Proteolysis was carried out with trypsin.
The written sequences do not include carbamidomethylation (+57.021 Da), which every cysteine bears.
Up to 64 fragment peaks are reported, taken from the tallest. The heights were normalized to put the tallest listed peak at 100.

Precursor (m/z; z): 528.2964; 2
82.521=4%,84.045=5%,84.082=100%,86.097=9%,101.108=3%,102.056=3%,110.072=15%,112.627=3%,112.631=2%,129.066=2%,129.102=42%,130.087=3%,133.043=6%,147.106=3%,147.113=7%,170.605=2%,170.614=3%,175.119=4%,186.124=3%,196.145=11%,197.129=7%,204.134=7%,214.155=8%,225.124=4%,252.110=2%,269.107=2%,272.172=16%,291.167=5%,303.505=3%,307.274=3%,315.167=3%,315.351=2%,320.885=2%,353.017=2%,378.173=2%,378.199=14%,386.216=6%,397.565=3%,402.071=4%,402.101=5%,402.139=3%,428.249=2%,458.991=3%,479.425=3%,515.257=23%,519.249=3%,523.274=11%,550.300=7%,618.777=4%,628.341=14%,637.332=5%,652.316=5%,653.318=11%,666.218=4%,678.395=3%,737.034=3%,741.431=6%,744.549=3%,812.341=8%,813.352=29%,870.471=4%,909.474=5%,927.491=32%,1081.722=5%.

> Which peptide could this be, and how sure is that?
KGEIIHSSGK
ID confidence: very strong, 99%

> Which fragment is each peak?
y1 = 147.113, y2 = 204.134, y3 = 291.167, y4 = 378.199, y5 = 515.257, y6 = 628.341, y7 = 741.431, y8 = 870.471, y9 = 927.491, b2 = 186.124, b3 = 315.167, b4 = 428.249, b6 = 678.395, b9 = 909.474, y1-H2O = 129.102, y1-NH3 = 130.087, a1 = 101.108, Imm-E-H2O = 84.045, Imm-K-NH3 = 84.082, Imm-L/I = 86.097, Imm-E = 102.056, Imm-H = 110.072